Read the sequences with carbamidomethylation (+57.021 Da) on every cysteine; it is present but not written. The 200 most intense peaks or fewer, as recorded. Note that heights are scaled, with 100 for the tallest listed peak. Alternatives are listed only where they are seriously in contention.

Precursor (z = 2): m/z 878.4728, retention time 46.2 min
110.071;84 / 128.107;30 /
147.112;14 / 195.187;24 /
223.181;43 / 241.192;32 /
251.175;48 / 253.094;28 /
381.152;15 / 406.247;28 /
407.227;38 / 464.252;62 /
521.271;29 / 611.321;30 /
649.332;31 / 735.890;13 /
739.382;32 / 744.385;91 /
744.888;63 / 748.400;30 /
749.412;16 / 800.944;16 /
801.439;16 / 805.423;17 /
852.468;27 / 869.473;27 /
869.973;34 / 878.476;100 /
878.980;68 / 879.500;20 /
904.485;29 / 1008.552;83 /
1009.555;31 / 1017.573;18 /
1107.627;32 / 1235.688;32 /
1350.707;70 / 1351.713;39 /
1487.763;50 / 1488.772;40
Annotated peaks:
147.112 → y(1) +K
407.227 → y(3) +PY
464.252 → y(4) +G
611.321 → y(5) +F
739.382 → y(6) +Q
852.468 → y(7) +I
1008.552 → y(9) +GV
1107.627 → y(10) +V
1235.688 → y(11) +Q
1350.707 → y(12) +D
1487.763 → y(13) +H
744.385 → y(13)^2+
406.247 → b(3) +(ac)-LLH
521.271 → b(4) +D
649.332 → b(5) +Q
748.400 → b(6) +V
805.423 → b(7) +G
904.485 → b(8) +V
1017.573 → b(9) +I
251.175 → b(2)-H2O
128.107 → a(1)
241.192 → a(2)
869.473 → precursor-H2O^2+
869.973 → precursor-NH3^2+
878.476 → precursor^2+
253.094 → int(HD)
381.152 → int(HDQ)
110.071 → immonium H
744.888 → y(13)^2+ 13C
878.980 → precursor^2+ 13C
1009.555 → y(9) 13C
1351.713 → y(12) 13C
1488.772 → y(13) 13C
Peptide call: (ac)-LLHDQVGVIQFGPYK
ID confidence: secure, 99%
PTMs: acetylation on the N-terminus; Calculated mass: 1754.9356 Da; Error: -2.6 ppm; Matched intensity: 90%; Bond coverage: 12 of 14; Organism: Homo sapiens; Residues whose order the peaks leave open: L1-L2, P13-Y14

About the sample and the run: Species sampled: Homo sapiens. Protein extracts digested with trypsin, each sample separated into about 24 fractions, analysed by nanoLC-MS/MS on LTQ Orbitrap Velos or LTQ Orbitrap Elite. The peptides result from digestion with trypsin. Dissociation method: HCD.